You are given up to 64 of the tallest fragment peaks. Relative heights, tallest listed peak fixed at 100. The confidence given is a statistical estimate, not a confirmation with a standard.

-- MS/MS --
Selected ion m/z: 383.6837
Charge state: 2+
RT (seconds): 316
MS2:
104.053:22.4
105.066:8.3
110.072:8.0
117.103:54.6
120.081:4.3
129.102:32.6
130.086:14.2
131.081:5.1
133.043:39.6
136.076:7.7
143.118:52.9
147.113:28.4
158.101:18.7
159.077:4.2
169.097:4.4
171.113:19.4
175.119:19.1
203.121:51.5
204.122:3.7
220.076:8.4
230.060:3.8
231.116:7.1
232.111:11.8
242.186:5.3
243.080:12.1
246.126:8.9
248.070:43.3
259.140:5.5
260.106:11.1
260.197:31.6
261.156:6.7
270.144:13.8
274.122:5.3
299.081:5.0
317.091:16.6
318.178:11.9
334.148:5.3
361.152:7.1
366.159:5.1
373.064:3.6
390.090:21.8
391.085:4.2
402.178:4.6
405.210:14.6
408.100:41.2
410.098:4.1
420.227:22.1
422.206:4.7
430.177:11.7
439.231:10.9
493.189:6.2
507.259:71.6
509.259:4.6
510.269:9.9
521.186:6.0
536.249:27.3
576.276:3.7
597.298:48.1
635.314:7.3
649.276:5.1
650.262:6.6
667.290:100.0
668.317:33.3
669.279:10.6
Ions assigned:
147.113	y1 +K
261.156	y3 +GG
318.178	y4 +G
405.210	y5 +S
536.249	y6 +M
635.314	y7 +V
231.116	b2 +MV
129.102	y1-H2O
130.086	y1-NH3
203.121	a2
104.053	immonium M
Peptide: MVMSGGGK
Confidence: 99%
Calculated mass: 765.3513 Da | Error: +2.0 ppm | Explained intensity: 20% | Bond coverage: 6 of 7 | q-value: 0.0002 | Measured neutral mass: 765.353 Da

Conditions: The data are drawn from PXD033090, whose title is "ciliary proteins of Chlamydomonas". Organism: Chlamydomonas reinhardtii. The sample: strain: 21gr (CC-1690, mt+); genotype: wild type; material: cilia. The proteins were cleaved with trypsin. MS instrument: Q Exactive HF | fragmentation: HCD.